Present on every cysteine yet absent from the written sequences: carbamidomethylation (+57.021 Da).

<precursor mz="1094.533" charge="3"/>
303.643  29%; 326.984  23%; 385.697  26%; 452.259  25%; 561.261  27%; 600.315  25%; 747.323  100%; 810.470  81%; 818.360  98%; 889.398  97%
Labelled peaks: 561.261 (y5), 747.323 (y7), 818.360 (y8), 889.398 (y9), 810.470 (b8)
Putative peptide: AIVDLANLPIEDNDFLYDTFLAAGEDNNAK
Chance of being right: 60%

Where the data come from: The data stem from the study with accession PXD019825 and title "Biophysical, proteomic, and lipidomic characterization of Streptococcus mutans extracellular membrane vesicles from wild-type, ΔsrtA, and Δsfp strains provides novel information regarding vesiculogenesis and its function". The biological source of the sample is Streptococcus mutans serotype C. Recorded for this sample: material: cytoplasmic membrane; medium: Terleckyj defined medium; genotype: sfp deletion. Protease: trypsin. The experiment used Q Exactive HF as its mass spectrometer.